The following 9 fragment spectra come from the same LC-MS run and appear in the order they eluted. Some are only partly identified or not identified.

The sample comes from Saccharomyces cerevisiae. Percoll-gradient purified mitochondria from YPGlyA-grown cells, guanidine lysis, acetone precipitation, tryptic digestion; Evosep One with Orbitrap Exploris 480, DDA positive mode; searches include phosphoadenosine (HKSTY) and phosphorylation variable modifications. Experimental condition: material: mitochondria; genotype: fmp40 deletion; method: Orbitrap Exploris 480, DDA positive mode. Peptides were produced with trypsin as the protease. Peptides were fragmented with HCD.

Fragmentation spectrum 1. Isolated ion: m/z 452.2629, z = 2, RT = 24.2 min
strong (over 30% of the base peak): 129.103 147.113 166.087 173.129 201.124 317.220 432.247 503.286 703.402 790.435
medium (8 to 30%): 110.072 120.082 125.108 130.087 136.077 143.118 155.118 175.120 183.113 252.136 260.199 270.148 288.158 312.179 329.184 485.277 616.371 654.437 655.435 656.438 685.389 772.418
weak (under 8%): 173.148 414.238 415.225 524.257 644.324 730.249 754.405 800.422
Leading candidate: LSSLAN[Deamidated]GLK, 0.99
Calculated mass: 902.5073 Da
Error: +4.4 ppm
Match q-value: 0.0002
Source protein: Mitochondrial-processing peptidase subunit alpha (MAS2, P11914)
Ions assigned: y1 147.113, y2 260.199, y3 317.220, y4 432.247, y5 503.286, y6 616.371, y7 703.402, y8 790.435, b2 201.124, b3 288.158, b7 644.324, y1-H2O 129.103, y1-NH3 130.087, y4-H2O 414.238, y4-NH3 415.225, y7-H2O 685.389, y8-H2O 772.418, b2-H2O 183.113, b3-H2O 270.148, a2 173.129

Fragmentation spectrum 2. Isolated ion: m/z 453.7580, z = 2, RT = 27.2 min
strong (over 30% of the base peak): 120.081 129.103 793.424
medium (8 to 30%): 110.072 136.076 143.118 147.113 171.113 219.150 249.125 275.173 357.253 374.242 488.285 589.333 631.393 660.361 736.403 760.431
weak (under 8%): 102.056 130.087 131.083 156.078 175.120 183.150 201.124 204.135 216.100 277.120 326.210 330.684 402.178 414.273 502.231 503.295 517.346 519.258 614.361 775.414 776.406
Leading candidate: IGFTNVGAK, 0.99
Calculated mass: 905.4971 Da
Error: +4.8 ppm
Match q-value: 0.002
Source protein: Large ribosomal subunit protein uL15m (MRPL10, P36520)
Ions assigned: y1 147.113, y3 275.173, y4 374.242, y5 488.285, y6 589.333, y7 736.403, y8 793.424, b2 171.113, y1-H2O 129.103, y1-NH3 130.087, y2-NH3 201.124, y8-H2O 775.414, a2 143.118, internal-TN 216.100, internal-FT 249.125, immonium F 120.081

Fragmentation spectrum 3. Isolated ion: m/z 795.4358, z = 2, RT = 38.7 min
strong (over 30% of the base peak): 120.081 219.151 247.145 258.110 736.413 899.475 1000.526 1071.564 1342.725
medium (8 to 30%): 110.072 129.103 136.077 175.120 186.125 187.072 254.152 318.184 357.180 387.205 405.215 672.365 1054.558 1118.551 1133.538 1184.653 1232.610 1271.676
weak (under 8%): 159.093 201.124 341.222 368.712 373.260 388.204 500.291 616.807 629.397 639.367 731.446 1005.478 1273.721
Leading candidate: FVASIATYPHEVVR selected as M+1, 0.99
Calculated mass: 1587.8409 Da
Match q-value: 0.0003
Source protein: Mitochondrial pyrimidine nucleotide transporter RIM2 (RIM2, P38127)
Ions assigned: y1 175.120, y3 373.260, y5 639.367, y6 736.413, y7 899.475, y8 1000.526, y9 1071.564, y10 1184.653, y11 1271.676, y12 1342.725, b2 247.145, b3 318.184, b4 405.215, b4-H2O 387.205, b5-H2O 500.291, b7-H2O 672.365, a2 219.151, internal-SI 201.124, immonium H 110.072, immonium F 120.081, immonium Y 136.077

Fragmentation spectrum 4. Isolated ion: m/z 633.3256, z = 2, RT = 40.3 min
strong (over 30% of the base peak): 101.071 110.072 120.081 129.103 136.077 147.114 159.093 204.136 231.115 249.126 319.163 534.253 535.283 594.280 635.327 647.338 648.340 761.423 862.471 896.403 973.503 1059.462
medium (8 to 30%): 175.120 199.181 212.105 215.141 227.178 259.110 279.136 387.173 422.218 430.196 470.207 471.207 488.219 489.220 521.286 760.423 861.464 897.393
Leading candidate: EFQTILSQN[Deamidated]GK, 0.99
Calculated mass: 1264.6299 Da
Error: +5.3 ppm
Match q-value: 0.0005
Source protein: Malonyl CoA-acyl carrier protein transacylase, mitochondrial (MCT1, Q12283)
Ions assigned: y1 147.114, y2 204.136, y3 319.163, y5 534.253, y6 647.338, y7 760.423, y8 861.464, y1-H2O 129.103, y4-NH3 430.196, b2-H2O 259.110, b3-H2O 387.173, b4-H2O 488.219, a2 249.126, immonium Q 101.071, immonium F 120.081

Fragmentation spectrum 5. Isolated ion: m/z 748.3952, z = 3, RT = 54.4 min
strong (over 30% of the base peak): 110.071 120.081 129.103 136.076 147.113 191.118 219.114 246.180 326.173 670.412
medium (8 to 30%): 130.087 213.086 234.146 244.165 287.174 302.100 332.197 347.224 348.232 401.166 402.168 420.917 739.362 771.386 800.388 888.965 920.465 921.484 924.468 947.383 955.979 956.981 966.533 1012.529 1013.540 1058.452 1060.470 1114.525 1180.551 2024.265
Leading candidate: FAIQDNHHITKVTENLFSK selected as M+1, 0.60
Ions assigned: y1 147.113, y2 234.146, y16^2 955.979, y17^2 1012.529, b2 219.114, b3 332.197, y1-H2O 129.103, y1-NH3 130.087, y8-NH3 920.465, a2 191.118, immonium H 110.071, immonium F 120.081

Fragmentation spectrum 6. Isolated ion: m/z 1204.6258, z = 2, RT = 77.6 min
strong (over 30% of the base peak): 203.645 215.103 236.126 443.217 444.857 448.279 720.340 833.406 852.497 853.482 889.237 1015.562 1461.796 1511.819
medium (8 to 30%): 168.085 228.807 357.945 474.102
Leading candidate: DVLDYNLLAM[Oxidation]NIYPGHITLSK selected as M+2, 0.55; or DVLDYNLLAM[Oxidation]N[Deamidated]IYPGHITLSK selected as M+1, 0.30
Source protein: Ribonuclease P protein component, mitochondrial (RPM2, Q02773)
Ions assigned (top candidate): y4 448.279, y8 852.497, y9 1015.562, b2 215.103, b4 443.217, b7 833.406

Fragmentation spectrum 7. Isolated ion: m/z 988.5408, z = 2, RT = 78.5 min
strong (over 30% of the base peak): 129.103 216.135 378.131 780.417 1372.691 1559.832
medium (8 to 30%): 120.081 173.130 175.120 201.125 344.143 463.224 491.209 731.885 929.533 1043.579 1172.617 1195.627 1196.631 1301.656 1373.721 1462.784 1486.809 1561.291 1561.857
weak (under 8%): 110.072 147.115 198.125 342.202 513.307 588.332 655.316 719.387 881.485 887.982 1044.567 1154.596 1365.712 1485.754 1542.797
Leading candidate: SISKPPGIWQLLSETYR selected as M+1, 0.99
Calculated mass: 1974.0575 Da
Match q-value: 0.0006
Source protein: Uncharacterized mitochondrial carrier YPR011C (YPR011C, Q12251)
Ions assigned: y1 175.120, y5 655.316, y7 881.485, y9 1195.627, y11 1365.712, y12 1462.784, y12^2 731.885, y13 1559.832, y13^2 780.417, y15^2 887.982, b2 201.125, b5 513.307, y13-NH3 1542.797, a2 173.130, internal-SK-H2O 198.125, internal-SK 216.135, y9 isotope 1196.631

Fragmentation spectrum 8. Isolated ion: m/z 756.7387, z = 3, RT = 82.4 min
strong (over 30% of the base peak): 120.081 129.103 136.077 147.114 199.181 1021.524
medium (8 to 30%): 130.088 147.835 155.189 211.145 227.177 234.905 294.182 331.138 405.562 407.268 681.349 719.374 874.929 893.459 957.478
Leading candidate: ILKEEGIGSFYSGFTPILFK with a sodium ion in place of a proton (+21.982 Da); the site is not settled, 0.40
Ions assigned: y1 147.114, y2 294.182, y3 407.268, y17^2 957.478, y18^2 1021.524, y18^3 681.349, b2 227.177, b16^2 874.929, y1-H2O 129.103, y1-NH3 130.088, a2 199.181, internal-PI 211.145, immonium F 120.081, immonium Y 136.077

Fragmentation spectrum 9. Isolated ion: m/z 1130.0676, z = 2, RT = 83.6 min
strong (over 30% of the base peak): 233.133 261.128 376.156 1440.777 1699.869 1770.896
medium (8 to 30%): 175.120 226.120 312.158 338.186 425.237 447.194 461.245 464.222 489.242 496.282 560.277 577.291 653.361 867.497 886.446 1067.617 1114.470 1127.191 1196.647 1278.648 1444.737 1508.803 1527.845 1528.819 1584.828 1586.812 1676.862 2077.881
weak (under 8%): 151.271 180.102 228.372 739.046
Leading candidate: M[Oxidation]IDIAN[Deamidated]GSPFETVTLTTLYR, 0.90
Calculated mass: 2258.1141 Da
Error: +2.9 ppm
Source protein: Mitochondrial chaperone BCS1 (BCS1, P32839)
Ions assigned: y1 175.120, y2 338.186, y5 653.361, y7 867.497, y9 1067.617, y10 1196.647, y12 1440.777, y14 1584.828, y15 1699.869, y16 1770.896, b2 261.128, b3 376.156, b4 489.242, b5 560.277, b3-CH4SO 312.158, b5-CH4SO 496.282, a2 233.133, a4 461.245